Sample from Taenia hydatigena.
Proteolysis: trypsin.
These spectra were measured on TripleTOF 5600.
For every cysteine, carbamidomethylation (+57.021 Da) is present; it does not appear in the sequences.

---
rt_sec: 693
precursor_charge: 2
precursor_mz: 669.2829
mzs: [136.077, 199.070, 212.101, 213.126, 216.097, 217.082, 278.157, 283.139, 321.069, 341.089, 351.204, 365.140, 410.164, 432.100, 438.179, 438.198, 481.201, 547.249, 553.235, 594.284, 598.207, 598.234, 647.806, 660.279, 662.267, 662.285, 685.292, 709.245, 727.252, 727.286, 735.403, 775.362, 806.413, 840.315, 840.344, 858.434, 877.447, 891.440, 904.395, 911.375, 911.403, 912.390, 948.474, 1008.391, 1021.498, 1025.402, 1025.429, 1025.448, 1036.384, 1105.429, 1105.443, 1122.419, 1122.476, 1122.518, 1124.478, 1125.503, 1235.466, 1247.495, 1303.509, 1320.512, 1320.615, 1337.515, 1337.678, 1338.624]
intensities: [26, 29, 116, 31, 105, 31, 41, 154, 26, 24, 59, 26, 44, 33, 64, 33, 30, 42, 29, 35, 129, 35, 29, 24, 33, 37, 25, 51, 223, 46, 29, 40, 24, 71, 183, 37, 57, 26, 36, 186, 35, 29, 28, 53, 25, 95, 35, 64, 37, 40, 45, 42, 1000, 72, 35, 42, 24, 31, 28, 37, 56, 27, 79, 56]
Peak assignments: y2 at 278.157 | y3 at 438.179 | y4 at 598.207 | y5 at 727.252 | y6 at 840.344 | y7 at 911.375 | y8 at 1025.429 | y9 at 1122.476 | b2 at 216.097 | y5-18 at 709.245 | y8-17 at 1008.391 | y9-17 at 1105.443 | y9-17^2 at 553.235 | b2-17 at 199.070 | b4-17 at 410.164 | b5-17 at 481.201 | b6-17 at 594.284 | p-18^2 at 660.279 | NP internal at 212.101 | PNA internal at 283.139 | CC internal at 321.069 | PNALEC internal at 685.292
Likeliest peptide: TNPNALECCMK, probability 0.99
Molecular formula: C52H88N16O19S3
Theoretical neutral mass: 1336.5574 Da
Intensity explained: 61%
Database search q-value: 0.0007
Residues the ladder does not order: T1-N2, M10-K11